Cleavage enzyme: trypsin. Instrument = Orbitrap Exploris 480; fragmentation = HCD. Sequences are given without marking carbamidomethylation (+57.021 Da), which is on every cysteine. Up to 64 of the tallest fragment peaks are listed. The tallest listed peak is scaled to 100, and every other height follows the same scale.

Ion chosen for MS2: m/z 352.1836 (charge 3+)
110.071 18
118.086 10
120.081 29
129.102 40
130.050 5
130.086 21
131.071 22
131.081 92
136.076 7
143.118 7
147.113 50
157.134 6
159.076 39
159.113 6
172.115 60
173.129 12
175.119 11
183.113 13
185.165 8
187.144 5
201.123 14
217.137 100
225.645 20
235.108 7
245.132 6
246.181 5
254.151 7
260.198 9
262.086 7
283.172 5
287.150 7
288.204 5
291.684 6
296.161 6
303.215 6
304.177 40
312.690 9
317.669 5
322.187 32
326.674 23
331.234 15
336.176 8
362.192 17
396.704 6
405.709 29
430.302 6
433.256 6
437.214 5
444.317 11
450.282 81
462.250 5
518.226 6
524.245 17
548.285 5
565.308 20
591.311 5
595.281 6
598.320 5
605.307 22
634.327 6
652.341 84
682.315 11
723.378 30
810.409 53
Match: MISASDFRK, probability 99%
Mass error: +1.2 ppm
Explained intensity: 69%
Bonds covered: 8 of 8
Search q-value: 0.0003
Residues whose order the peaks leave open: none
Ions assigned: 217.137 = a2, 131.081 = int SA-CO, 652.341 = y5, 450.282 = y3, 810.409 = y7, 147.113 = y1, 129.102 = y1-H2O, 304.177 = int FR, 159.076 = int SA, 723.378 = y6, 120.081 = immonium F, 405.709 = y7(2+), 326.674 = y5(2+), 130.086 = y1-NH3, 565.308 = y4, 225.645 = y3(2+), 362.192 = y6(2+), 201.123 = int IS, 183.113 = int IS-H2O, 173.129 = int IS-CO, 245.132 = b2, 396.704 = y7-H2O(2+), 433.256 = y3-NH3, 634.327 = y5-H2O, 303.215 = y2, 462.250 = y8(2+), 317.669 = y5-H2O(2+), 548.285 = y4-NH3